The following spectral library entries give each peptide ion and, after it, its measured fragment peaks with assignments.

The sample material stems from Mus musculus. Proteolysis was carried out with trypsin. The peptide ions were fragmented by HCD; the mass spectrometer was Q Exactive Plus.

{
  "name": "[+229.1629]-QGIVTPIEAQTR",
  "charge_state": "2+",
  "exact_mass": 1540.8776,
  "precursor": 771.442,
  "mz": [101.0714,110.0714,115.0866,136.0754,158.0921,164.9206,173.1492,175.1184,175.1558,176.1592,183.0761,183.1484,186.1525,188.1591,200.1022,211.1434,230.1694,247.1962,248.1808,259.1389,276.1661,330.2329,340.1854,355.7226,358.2277,364.7280,376.2745,387.1982,387.2545,404.2490,411.2225,415.2489,475.2610,500.3380,528.3328,581.3638,581.8677,599.4073,601.3863,627.4007,666.2757,684.4222,710.4396,714.9023,728.4471,749.4312,749.9320,762.9318,797.4117,814.4374,872.4709,910.5886,915.4853,938.5786,1014.5528,1067.6243,1128.6464,1184.6611,1312.7087,1340.7229,1369.7372,1383.7531,1384.7534,1386.7649],
  "relInt": [29,79,37,27,97,27,100,362,36,105,33,136,31,41,29,40,999,78,41,173,89,369,224,125,452,70,40,29,38,43,76,353,377,234,457,73,77,28,33,378,29,67,69,34,444,97,120,145,41,267,27,28,156,86,269,86,27,296,36,38,30,128,341,311],
  "ion": ["immonium Q","","","","y1-NH3","","","y1","","","","internal PI-CO","","","internal AQ","internal PI","cleaved tag","","","y2-NH3","y2","a1","internal PIE","","b1","","","y3-NH3","a2","","internal PIEA","b2","y4","a3","b3","","","a4","","b4","","","b5-H2O","","b5","","","prec-NH3(2+)","y7-NH3","y7","","a7","y8","b7","y9","b8","","y11","","","","","",""]
}
Confidence: high, 99%

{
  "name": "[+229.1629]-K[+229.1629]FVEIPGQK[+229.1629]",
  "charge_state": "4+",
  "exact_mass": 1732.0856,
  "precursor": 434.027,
  "mz": [101.0711,110.0713,116.0705,120.0807,123.0413,123.0802,136.0753,155.0810,165.1017,169.1330,172.1073,175.1184,176.1064,188.1591,194.1170,213.1590,230.1694,243.6646,244.1567,245.1803,247.1962,248.1799,263.1908,280.2191,283.1391,287.1906,294.2168,321.1934,329.7067,343.2532,349.2104,353.7531,367.7504,376.2744,379.6721,401.2830,401.7838,403.2873,416.0500,416.3062,416.7924,417.2846,424.2493,447.3117,457.2967,459.8102,467.3071,467.8084,481.3053,481.8059,487.3058,504.3328,515.3444,524.3499,538.3477,544.3270,555.3578,561.3539,587.4249,626.3962,658.4061,804.4756,805.4803,962.6017],
  "relInt": [27,92,20,102,21,26,64,58,25,35,42,50,29,23,52,55,322,24,29,304,30,171,171,22,26,18,45,41,97,27,19,71,197,359,18,37,220,179,83,29,25,238,24,27,26,31,33,313,65,999,55,105,20,97,167,62,27,259,18,32,64,18,20,30],
  "ion": ["immonium Q","","","immonium F","","","","internal PG","","","","","","","","","cleaved tag","","y2-NH3(2+)","","","","","","internal PGQ","","b1(2+)","y4-NH3(2+)","y4(2+)","","","","b2(2+)","y1","","","","","","","","b3(2+)","","","","","","","","b4(2+)","y2-NH3","y2","","","b5(2+)","y3-NH3","","y3","b1","","y4","","","b4"]
}
Confidence: high, 99%

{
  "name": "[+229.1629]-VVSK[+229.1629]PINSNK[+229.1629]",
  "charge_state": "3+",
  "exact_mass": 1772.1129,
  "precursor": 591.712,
  "mz": [110.0715,136.0756,157.1327,159.1331,164.9204,173.1493,175.1187,175.1565,176.1596,183.1492,186.1530,188.1596,229.1665,230.1700,248.1805,262.6606,276.6577,301.2434,311.1690,313.2435,320.1737,329.2381,346.6872,355.6923,376.2752,397.2114,400.3109,415.2512,422.8040,428.3068,436.8016,445.2971,490.3181,515.3396,527.8721,532.3657,541.8705,559.8187,577.3518,586.0375,598.8909,629.8989,673.4122,674.3678,691.3925,699.9227,708.4353,715.4694,716.4717,717.4773,722.9484,747.4135,772.4804,799.9869,804.4785,807.9993,808.5006,809.0012,872.5938,901.5298,1287.7598,1456.8646,1458.8627,1462.8834],
  "relInt": [105,70,36,34,25,43,59,26,59,33,37,63,35,999,170,44,46,200,54,36,56,269,28,26,95,39,25,43,149,126,212,38,46,65,69,48,76,30,106,110,78,38,105,30,156,30,50,35,41,43,160,26,86,67,33,168,354,383,33,260,29,27,38,40],
  "ion": ["","","","","","","","","","","","","","cleaved tag","","","","a1","","","","b1","","","y1","","a2","","","b2","b4(2+)","","y2","b3","","","b6(2+)","","y3","prec-NH3(3+)","b7(2+)","y7(2+)","y8(2+)","y4-NH3","y4","","","","","","y9(2+)","","","","y5","","","","b4","y6","","","",""]
}
Confidence: high, 99%

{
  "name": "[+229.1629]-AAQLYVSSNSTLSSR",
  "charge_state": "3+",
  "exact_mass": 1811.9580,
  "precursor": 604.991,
  "mz": [107.9668,109.0759,110.0712,136.0701,136.0751,164.9197,175.1181,181.0600,202.0813,207.1230,230.1691,235.1179,235.1426,235.4223,248.1791,249.0856,249.0972,289.0952,290.0792,307.1058,307.1960,315.2581,343.2526,349.1810,364.1782,372.2425,389.2688,412.9106,425.1708,437.7767,444.1648,451.2730,451.7748,460.2891,462.2657,472.3032,477.8033,500.3006,519.2925,541.2155,542.2202,552.7789,554.3474,563.3077,572.8199,573.3579,579.1851,579.2279,585.3921,596.8152,613.3834,632.3558,639.4368,650.3430,667.4305,668.4332,681.8855,748.4539,754.7524,764.3816,776.4466,851.4139,938.4515,1037.5110],
  "relInt": [52,128,160,42,999,114,180,49,101,173,561,248,48,47,410,82,37,261,220,103,44,128,338,110,100,114,128,47,38,41,48,51,96,193,41,43,45,775,39,115,131,49,278,38,41,49,81,150,155,39,693,182,221,112,303,376,88,42,46,128,309,101,328,95],
  "ion": ["","","","","immonium Y","","y1","","","","cleaved tag","","","","","","","","","","","","","y3","","b2","","","","","","","","","y4","a3","","b3","","","","","","y5","","","","","a4","","b4","","","y6","","","","a5","","y7","b5","y8","y9","y10"]
}
Confidence: high, 99%